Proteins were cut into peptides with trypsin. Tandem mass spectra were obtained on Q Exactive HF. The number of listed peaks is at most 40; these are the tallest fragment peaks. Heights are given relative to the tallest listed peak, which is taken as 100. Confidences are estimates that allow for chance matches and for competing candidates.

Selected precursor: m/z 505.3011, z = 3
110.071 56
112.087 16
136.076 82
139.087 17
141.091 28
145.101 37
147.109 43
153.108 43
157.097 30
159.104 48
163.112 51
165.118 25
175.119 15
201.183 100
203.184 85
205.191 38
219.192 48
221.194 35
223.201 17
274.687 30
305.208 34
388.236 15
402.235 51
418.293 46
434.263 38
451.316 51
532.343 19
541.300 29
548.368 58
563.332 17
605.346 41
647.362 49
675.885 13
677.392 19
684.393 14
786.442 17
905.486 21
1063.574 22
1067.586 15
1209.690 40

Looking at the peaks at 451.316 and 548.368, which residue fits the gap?
The gap amounts to 97.052; the matching residue is proline (P) at residue mass 97.053.

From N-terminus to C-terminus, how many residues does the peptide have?
It has 7 residues.

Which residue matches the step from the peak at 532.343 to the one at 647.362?
The interval measures 115.019 and matches aspartate (D), residue mass 115.027.

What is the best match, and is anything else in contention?
(itraq8)-LNDRYPK(itraq8) - very strong

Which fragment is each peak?
immonium R-NH3 112.087; immonium Y 136.076; y2++ 274.687; tag ion 305.208; b4++ 402.235; b1 418.293; y4++ 434.263; y1 451.316; b2 532.343; y2 548.368; b3 647.362; b4-NH3 786.442; b6 1063.574